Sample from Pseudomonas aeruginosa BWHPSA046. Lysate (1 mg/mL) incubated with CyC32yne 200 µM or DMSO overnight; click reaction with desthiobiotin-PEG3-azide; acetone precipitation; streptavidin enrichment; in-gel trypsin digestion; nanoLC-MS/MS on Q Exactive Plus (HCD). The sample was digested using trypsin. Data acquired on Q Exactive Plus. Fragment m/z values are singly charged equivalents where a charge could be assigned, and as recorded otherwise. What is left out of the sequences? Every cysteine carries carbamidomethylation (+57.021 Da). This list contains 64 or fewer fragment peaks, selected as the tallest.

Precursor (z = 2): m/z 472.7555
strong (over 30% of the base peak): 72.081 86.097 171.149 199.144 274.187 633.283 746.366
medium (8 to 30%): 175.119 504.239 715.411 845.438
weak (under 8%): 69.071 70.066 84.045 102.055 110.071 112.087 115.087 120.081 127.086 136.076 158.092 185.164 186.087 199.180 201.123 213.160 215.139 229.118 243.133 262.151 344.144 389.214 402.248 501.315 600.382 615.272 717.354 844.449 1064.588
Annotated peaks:
- 175.119: y1
- 274.187: y2
- 389.214: y3
- 504.239: y4
- 633.283: y5
- 746.366: y6
- 845.438: y7
- 199.144: b2
- 158.092: y1-NH3
- 615.272: y5-H2O
- 171.149: a2
- 185.164: internal VI-CO
- 213.160: internal VI
- 215.139: internal IE-CO
- 243.133: internal IE
- 72.081: imm(V)
- 84.045: imm(E-H2O)
- 86.097: imm(L/I)
- 102.055: imm(E)
- 112.087: imm(R-NH3)
Assignment: VVIEDDVR
Probability: 99%
Chemical formula: C40H69N11O15 | Precursor mass error: -1.1 ppm | Intensity explained: 89% | Cleavages seen: 7 of 7 | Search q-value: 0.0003 | Species: Pseudomonas aeruginosa | Residues whose order the peaks leave open: none